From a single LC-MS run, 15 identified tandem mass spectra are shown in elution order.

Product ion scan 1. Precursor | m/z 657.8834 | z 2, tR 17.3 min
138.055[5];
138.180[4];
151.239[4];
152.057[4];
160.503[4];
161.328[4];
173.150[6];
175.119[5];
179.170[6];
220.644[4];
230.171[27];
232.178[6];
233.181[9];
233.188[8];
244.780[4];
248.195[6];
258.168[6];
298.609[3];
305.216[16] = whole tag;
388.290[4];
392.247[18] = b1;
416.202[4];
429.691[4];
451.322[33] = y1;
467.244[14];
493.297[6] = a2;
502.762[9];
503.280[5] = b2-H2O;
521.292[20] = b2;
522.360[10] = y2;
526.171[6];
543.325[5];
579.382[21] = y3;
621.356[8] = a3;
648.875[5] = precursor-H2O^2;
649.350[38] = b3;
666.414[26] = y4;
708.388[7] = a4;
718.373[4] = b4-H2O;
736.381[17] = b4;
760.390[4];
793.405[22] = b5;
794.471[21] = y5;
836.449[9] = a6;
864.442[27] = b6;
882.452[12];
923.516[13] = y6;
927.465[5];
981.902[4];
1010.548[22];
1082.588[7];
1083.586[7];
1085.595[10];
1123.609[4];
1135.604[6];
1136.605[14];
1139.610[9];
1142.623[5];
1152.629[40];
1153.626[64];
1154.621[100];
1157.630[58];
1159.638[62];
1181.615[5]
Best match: [TMTpro]-SEQSGAK[TMTpro] (99%)

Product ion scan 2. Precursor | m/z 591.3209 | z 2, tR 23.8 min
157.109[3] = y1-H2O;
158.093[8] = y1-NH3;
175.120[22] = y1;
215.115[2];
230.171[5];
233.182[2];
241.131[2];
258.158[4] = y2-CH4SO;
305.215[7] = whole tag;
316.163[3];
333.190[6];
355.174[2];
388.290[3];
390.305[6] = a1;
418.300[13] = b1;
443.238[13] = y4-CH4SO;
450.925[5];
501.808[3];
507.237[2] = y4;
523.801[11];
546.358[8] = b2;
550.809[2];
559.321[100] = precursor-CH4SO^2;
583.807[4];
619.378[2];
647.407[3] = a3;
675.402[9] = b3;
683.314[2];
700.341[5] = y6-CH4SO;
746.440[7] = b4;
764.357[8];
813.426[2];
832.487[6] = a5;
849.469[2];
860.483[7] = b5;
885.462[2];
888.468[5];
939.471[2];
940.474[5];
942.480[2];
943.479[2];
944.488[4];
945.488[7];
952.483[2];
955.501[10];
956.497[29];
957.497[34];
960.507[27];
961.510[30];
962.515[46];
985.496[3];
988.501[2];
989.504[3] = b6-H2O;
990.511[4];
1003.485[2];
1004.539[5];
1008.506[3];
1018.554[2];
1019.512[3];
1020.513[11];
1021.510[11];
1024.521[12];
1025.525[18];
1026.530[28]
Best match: [TMTpro]-LQEANM[Oxidation]R (90%)

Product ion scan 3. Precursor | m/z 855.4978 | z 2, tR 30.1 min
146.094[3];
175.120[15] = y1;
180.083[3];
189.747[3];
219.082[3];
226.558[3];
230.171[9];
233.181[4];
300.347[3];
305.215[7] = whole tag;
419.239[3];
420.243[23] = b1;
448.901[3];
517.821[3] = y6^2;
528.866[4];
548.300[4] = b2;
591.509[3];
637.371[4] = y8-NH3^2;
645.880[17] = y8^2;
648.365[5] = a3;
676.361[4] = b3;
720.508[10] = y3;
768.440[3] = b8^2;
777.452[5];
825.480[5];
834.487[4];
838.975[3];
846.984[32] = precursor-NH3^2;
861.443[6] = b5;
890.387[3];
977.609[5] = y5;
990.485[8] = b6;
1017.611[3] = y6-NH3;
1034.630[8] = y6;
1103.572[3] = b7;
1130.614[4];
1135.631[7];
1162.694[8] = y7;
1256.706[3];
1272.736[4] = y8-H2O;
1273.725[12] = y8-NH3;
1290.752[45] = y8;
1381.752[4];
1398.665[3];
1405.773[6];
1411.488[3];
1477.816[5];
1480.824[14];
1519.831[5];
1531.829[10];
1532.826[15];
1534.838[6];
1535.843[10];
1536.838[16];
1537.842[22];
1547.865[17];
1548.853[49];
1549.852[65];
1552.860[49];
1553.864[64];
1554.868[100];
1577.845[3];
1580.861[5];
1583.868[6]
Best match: [TMTpro]-DQQGQELK[TMTpro]R (99%)

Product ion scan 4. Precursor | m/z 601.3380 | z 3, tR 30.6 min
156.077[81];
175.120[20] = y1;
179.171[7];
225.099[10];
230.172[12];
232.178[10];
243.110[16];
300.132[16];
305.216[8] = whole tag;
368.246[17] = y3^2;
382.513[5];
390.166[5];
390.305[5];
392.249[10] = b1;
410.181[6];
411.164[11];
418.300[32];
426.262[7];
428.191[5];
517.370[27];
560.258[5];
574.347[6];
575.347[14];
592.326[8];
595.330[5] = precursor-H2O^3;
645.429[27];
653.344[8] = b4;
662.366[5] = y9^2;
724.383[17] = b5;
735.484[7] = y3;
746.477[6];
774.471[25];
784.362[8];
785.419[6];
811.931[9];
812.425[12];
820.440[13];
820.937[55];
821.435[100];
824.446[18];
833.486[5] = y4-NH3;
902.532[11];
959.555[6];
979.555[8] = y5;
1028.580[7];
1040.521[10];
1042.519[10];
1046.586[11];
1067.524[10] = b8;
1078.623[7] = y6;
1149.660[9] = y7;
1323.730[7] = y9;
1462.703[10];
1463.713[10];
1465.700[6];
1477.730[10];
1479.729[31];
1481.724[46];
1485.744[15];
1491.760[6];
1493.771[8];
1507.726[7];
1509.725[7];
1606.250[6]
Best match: [TMTpro]-SSSSAVEDQK[TMTpro]R (90%)

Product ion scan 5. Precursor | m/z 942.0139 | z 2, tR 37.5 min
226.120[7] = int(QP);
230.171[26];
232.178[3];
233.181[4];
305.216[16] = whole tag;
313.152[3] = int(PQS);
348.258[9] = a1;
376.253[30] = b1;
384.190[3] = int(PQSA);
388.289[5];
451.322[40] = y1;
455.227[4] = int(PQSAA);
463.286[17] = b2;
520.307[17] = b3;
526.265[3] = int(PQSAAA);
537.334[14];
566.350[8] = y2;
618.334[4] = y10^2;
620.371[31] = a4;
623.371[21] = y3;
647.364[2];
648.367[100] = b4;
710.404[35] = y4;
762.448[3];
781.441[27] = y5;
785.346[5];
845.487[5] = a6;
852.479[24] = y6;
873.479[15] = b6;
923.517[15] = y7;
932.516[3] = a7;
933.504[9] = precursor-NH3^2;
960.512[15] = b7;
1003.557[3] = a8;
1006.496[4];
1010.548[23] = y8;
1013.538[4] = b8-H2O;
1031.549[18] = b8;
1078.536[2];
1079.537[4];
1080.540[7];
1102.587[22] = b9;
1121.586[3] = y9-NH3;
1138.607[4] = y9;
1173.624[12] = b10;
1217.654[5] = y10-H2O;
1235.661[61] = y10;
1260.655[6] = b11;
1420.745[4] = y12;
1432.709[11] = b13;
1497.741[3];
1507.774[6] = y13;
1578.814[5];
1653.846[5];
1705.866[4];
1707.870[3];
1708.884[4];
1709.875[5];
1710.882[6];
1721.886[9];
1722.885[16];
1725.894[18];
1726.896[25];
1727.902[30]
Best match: [TMTpro]-ASGQPQSAAASGDK[TMTpro] (99%)

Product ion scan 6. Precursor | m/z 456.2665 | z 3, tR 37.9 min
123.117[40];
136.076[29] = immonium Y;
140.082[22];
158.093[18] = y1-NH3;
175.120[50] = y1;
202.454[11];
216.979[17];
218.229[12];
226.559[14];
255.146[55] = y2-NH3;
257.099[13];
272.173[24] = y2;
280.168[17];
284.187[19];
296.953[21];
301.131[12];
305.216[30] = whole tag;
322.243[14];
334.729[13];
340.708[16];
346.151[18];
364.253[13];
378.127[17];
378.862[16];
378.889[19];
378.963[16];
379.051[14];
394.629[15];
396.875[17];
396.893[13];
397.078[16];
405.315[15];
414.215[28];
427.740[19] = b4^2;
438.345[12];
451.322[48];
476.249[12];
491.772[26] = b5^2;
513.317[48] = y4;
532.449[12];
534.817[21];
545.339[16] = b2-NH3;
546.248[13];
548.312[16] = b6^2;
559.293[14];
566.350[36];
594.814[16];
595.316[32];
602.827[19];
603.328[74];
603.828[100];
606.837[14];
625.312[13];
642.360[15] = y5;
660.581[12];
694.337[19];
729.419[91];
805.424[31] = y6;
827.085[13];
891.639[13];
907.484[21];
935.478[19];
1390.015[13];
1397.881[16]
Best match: [TMTpro]-TRYEQLPR (99%)

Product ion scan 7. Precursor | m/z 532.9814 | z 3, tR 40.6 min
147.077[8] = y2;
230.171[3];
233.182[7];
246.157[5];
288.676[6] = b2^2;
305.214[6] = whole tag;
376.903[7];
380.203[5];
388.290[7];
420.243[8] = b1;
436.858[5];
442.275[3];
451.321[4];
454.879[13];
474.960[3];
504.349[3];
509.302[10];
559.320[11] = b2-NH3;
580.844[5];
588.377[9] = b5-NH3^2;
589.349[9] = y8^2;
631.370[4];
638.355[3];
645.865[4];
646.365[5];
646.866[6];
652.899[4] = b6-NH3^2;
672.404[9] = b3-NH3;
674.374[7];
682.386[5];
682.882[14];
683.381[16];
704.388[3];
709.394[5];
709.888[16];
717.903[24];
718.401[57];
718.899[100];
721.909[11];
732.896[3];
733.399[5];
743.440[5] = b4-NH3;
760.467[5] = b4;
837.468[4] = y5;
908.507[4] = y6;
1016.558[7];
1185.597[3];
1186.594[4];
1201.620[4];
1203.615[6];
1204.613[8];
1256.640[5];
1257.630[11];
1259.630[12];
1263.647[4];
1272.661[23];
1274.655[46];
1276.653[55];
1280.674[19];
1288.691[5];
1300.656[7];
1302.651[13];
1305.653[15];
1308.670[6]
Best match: [TMTpro]-DRIAK[TMTpro]EEGA (90%)

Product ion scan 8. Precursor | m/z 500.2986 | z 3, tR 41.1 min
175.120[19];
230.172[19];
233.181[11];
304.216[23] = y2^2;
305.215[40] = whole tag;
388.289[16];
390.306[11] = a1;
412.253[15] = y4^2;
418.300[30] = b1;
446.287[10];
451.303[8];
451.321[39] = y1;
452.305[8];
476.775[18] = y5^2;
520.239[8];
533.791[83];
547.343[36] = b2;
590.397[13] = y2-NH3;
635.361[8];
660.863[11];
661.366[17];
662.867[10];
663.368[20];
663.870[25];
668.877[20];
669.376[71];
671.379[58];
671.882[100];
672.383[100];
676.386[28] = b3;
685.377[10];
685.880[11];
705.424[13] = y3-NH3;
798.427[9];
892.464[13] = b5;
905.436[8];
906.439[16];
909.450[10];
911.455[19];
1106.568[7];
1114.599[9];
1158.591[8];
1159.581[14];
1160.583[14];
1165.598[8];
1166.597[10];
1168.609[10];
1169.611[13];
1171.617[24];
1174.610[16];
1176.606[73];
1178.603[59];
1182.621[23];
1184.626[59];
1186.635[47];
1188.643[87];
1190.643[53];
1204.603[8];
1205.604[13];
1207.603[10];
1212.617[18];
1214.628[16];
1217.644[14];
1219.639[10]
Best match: [TMTpro]-LEETDRK[TMTpro] (90%)

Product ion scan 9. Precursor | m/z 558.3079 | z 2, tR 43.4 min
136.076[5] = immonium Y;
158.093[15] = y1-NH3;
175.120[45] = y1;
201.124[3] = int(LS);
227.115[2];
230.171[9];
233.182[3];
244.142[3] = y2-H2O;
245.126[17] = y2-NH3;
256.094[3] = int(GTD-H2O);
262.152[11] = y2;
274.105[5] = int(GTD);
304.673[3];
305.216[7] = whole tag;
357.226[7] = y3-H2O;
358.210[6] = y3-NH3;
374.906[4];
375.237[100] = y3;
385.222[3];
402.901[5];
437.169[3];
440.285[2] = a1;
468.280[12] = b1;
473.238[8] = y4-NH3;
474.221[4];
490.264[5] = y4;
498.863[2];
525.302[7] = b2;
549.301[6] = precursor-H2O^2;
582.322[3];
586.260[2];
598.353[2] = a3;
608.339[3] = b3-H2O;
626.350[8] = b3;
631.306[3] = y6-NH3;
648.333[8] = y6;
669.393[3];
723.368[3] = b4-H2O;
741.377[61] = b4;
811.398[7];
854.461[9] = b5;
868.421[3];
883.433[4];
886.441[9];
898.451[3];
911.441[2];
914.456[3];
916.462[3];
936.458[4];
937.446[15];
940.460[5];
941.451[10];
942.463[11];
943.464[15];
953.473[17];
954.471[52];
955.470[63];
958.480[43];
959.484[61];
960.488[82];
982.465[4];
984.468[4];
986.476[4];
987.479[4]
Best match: [TMTpro]-YGTDLSR (99%)

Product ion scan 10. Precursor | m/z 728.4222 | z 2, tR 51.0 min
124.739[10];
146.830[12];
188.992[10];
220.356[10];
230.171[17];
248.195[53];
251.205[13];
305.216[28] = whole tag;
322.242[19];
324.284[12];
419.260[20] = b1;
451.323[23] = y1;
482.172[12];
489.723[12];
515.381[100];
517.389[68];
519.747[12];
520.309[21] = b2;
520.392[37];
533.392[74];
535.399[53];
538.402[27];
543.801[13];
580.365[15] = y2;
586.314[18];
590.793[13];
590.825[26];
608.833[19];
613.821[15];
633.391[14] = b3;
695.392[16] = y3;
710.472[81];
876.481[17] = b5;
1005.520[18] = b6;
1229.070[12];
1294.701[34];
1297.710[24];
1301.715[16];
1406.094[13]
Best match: [TMTpro]-NTLQDEK[TMTpro] (90%)

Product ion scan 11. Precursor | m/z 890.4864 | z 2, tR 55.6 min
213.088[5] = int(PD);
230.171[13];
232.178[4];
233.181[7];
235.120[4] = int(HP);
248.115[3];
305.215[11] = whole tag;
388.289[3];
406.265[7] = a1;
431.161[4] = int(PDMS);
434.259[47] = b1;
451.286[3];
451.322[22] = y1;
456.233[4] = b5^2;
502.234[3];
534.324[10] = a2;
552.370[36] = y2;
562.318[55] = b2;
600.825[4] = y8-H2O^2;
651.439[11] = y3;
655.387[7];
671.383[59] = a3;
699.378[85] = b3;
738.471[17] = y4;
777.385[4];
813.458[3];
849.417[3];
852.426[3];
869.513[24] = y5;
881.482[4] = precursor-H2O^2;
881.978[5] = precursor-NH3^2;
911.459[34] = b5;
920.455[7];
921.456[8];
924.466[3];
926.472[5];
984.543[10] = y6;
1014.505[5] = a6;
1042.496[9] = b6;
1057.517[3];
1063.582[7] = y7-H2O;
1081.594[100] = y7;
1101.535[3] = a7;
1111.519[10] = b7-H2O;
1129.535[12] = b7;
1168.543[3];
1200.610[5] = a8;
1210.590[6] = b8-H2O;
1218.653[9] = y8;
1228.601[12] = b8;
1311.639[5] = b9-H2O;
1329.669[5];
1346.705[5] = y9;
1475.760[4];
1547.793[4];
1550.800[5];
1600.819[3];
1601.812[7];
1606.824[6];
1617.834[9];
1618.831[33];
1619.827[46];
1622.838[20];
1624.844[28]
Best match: [TMTpro]-EQHPDMSVTK[TMTpro] (99%)

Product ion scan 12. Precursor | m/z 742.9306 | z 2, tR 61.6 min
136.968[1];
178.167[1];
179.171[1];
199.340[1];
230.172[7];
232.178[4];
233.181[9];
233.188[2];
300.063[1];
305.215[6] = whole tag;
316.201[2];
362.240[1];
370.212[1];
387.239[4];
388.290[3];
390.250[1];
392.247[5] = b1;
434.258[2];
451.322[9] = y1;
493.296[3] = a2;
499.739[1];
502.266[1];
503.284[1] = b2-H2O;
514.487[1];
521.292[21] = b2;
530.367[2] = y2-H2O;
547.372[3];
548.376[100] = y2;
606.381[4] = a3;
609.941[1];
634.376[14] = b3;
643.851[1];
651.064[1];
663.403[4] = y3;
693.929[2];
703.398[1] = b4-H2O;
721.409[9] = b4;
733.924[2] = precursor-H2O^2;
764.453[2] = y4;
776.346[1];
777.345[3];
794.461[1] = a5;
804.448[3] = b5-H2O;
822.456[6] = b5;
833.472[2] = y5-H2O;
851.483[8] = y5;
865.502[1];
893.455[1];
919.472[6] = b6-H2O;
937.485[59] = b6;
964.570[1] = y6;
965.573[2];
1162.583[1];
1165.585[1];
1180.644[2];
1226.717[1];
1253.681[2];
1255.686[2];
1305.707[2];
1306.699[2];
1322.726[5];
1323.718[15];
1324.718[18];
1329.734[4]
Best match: [TMTpro]-SEISTDPK[TMTpro] (99%)

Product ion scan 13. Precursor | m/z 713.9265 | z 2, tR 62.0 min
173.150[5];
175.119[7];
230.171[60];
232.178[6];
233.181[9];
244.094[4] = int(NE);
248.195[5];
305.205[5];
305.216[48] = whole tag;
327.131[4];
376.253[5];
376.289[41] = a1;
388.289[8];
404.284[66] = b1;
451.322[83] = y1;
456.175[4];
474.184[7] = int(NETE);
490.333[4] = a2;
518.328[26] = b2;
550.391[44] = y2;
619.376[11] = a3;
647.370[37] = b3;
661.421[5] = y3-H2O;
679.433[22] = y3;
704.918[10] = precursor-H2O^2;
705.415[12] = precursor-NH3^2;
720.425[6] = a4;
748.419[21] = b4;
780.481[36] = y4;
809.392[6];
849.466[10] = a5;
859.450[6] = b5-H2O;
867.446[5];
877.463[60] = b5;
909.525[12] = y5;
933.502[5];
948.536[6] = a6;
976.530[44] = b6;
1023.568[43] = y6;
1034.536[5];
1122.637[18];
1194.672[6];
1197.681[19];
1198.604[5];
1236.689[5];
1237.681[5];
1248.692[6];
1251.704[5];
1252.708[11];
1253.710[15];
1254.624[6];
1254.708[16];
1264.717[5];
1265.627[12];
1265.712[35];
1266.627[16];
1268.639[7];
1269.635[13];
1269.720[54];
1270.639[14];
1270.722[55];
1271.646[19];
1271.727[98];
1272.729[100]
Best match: [TMTpro]-VNETEVK[TMTpro] (99%)

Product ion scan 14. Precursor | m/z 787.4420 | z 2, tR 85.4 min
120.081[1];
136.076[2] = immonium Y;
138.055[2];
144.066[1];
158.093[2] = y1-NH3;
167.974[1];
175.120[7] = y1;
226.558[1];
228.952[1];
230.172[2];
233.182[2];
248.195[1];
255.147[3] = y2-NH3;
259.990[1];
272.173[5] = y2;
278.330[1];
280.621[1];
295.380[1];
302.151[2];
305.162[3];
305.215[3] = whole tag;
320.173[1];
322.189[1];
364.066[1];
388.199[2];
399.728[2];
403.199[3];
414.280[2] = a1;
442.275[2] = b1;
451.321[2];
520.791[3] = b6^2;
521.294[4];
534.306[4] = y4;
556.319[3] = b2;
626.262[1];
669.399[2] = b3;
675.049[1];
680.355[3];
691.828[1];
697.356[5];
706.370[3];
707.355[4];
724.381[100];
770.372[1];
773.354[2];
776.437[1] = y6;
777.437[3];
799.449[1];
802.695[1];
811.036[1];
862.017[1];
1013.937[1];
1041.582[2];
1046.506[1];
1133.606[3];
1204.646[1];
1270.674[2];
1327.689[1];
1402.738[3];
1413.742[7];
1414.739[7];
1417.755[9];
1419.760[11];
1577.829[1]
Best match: [TMTpro]-HNIEIEYVPR (90%)

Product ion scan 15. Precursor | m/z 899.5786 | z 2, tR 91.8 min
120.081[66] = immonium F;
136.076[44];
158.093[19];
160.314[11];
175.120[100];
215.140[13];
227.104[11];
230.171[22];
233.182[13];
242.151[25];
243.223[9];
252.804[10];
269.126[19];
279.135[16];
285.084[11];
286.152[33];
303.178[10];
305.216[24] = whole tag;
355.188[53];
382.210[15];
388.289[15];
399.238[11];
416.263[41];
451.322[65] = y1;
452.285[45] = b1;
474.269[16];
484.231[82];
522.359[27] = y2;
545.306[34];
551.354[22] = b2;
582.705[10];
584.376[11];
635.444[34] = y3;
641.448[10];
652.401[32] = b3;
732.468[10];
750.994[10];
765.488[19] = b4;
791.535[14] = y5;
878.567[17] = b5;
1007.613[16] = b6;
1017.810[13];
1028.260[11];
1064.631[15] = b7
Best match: [TMTpro]-FVTILEGVLAK[TMTpro] (99%)

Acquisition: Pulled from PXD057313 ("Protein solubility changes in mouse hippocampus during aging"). The sample derives from Mus musculus. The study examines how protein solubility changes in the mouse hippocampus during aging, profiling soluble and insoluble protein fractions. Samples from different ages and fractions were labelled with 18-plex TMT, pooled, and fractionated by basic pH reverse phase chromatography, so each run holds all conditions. Experimental condition: run type: fraction series; material: hippocampus; fraction: 34. Digested with trypsin. Note that the data were acquired on Orbitrap Exploris 480 with HCD fragmentation.